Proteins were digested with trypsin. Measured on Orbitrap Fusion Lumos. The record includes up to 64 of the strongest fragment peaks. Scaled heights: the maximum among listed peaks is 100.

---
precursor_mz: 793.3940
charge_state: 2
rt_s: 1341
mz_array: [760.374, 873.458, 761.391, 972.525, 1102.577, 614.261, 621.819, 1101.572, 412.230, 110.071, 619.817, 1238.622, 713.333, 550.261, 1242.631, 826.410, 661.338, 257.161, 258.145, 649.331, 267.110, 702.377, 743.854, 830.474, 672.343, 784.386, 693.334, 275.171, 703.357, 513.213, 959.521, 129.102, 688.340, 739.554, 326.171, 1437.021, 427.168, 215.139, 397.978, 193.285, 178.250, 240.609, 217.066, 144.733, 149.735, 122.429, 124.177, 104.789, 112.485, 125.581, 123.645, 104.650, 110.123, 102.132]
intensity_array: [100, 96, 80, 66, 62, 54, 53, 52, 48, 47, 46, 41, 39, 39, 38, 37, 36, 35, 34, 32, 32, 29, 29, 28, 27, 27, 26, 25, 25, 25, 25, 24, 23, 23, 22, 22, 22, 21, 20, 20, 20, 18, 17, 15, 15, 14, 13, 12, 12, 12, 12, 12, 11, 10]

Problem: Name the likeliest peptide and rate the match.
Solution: VTM(+15.99)HEVIGGFSHQK
Confidence in the match: 0.99

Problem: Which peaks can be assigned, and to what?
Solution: y2 at 275.171, y3 at 412.230, y6 at 703.357, y7 at 760.374, y8 at 873.458, y9 at 972.525, y10 at 1101.572, y11 at 1238.622, y11(2+) at 619.817, y12(2+) at 693.334, y13(2+) at 743.854, b5 at 614.261, b6 at 713.333, b7 at 826.410, y1-H2O at 129.102, y2-H2O at 257.161, y2-NH3 at 258.145, y12-CH4SO(2+) at 661.338, b5-CH4SO at 550.261, b6-CH4SO at 649.331, parent-CH4SO(2+) at 761.391, parent-H2O(2+) at 784.386, int HE at 267.110, int M(+15.99)HEV at 513.213, Imm-H at 110.071, y10+i at 1102.577

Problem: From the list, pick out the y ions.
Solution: y2, y3, y6, y7, y8, y9, y10, y11, y12 and y13.

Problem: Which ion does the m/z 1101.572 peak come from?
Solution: m/z 1101.572 is due to y10, that is, the last 10 residues (EVIGGFSHQK), charge 1+.